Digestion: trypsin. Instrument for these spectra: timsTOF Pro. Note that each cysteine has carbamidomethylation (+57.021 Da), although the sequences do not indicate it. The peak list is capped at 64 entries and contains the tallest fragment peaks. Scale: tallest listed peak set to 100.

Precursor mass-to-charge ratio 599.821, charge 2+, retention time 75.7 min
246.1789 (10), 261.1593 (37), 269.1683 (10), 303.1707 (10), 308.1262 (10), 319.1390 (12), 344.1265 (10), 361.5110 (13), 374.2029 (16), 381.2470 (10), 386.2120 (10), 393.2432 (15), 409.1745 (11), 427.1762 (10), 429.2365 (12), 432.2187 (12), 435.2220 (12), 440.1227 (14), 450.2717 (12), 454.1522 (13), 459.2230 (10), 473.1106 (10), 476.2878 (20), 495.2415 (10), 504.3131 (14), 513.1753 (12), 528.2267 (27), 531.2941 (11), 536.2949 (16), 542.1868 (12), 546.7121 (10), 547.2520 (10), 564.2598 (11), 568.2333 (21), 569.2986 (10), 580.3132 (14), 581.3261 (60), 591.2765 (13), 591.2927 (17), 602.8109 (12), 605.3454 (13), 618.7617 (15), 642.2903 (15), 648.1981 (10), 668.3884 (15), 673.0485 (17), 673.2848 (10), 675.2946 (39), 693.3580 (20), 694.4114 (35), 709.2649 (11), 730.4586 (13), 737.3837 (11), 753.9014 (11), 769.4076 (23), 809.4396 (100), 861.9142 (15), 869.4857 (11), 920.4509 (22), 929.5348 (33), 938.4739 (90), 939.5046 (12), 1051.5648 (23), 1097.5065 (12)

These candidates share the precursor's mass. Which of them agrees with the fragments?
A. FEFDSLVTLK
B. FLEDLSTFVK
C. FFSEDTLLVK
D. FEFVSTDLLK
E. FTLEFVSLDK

Best fit: B
Matches among the b and y ions: 1 for A, 8 for B, 2 for C, 1 for D and 2 for E.

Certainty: 99%
Matched peaks: 246.18 (y2) | 261.16 (b2) | 393.24 (y3) | 435.22 (internal STFV) | 476.29 (y4-H2O) | 581.33 (y5) | 694.41 (y6) | 809.44 (y7) | 938.47 (y8) | 1051.56 (y9)